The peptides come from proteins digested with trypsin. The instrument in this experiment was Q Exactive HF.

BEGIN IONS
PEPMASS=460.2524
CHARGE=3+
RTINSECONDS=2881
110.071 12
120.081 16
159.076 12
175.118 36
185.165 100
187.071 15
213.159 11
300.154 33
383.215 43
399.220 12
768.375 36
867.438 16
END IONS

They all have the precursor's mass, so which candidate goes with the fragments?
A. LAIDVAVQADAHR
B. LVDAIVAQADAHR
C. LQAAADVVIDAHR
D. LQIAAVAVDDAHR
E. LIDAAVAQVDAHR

Answer B: LVDAIVAQADAHR. The b and y ion matches total 3 for A, 6 for B, 2 for C, 2 for D and 2 for E.

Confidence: 0.99
Assigned peaks: 110.07 = immonium H, 159.08 = int. DA-CO, 175.12 = y1+, 185.17 = a2+, 187.07 = int. DA, 213.16 = b2+, 300.15 = int. DAI, 383.22 = y3+, 399.22 = b4+, 768.38 = y7+, 867.44 = y8+